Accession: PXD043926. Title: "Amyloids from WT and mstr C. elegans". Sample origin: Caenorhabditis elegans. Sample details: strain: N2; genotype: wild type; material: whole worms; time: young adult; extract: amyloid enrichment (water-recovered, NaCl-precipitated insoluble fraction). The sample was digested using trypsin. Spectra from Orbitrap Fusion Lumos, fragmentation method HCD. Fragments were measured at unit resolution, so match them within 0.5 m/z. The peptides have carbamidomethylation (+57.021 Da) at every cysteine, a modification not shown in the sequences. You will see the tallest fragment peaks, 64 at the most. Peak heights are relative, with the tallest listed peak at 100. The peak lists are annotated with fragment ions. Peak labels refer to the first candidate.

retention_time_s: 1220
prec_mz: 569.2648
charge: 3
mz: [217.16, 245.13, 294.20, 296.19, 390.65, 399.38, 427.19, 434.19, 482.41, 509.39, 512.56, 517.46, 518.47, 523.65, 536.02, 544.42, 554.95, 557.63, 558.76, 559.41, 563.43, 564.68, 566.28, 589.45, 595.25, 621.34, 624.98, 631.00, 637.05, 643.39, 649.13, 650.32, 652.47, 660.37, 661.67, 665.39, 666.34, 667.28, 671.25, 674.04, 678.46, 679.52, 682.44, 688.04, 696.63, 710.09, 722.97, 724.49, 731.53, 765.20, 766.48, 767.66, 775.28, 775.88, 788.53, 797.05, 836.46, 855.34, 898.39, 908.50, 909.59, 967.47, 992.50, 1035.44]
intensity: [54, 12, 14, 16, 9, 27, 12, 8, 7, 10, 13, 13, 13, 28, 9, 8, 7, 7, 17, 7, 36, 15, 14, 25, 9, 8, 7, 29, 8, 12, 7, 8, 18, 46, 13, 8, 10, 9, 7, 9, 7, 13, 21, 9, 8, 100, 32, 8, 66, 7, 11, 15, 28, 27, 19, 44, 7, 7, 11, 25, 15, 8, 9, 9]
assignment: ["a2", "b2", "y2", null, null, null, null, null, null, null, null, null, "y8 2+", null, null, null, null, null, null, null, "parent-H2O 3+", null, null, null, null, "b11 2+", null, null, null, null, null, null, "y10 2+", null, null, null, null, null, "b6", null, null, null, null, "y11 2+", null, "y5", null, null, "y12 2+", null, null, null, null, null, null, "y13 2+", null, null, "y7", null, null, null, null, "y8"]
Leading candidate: LMSAHMHMGNMK(+43.01)FK (0.45); else another sequence or form (0.55)
Measured neutral mass: 1704.773 Da